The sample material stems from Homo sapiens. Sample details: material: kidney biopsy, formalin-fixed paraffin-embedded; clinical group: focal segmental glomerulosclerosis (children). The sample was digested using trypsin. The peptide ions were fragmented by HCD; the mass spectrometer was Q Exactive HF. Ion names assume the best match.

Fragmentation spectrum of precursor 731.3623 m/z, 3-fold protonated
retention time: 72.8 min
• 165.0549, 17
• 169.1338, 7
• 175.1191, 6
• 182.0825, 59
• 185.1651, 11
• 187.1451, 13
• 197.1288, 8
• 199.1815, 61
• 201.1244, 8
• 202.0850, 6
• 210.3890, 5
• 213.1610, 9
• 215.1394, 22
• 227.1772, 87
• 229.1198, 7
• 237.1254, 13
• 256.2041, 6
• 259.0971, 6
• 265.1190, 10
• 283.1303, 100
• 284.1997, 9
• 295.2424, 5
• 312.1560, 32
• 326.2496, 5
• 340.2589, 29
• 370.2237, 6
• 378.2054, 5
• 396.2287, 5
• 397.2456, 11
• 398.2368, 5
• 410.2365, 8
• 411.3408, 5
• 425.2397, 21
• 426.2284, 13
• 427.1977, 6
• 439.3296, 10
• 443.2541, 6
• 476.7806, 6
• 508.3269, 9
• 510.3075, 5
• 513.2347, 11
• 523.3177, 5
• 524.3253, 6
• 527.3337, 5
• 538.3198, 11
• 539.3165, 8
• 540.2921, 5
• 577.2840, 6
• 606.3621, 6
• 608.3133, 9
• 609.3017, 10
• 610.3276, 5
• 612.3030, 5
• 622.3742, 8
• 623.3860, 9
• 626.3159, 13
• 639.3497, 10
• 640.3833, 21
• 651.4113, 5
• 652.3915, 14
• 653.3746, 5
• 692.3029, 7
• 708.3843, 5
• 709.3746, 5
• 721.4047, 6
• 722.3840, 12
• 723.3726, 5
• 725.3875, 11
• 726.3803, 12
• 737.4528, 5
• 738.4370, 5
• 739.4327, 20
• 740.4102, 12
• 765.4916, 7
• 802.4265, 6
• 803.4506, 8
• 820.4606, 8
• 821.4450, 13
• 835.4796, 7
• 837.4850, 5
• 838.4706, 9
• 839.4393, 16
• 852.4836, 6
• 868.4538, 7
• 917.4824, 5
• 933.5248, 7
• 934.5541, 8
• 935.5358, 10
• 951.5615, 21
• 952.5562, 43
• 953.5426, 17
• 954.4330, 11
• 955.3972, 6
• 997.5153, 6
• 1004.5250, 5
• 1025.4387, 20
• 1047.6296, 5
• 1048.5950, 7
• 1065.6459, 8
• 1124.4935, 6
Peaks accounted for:
175.1191: y1
577.2840: y4
692.3029: y5
1025.4387: y8
1124.4935: y9
227.1772: b2
340.2589: b3
739.4327: b6
997.5153: b8
199.1815: a2
First choice: ILLD(cam)QVEEAVADFDEC(cam)IR 0.55; (cam)-ILLDQVEEAVADFDEC(cam)IR 0.10
Localization is not certain.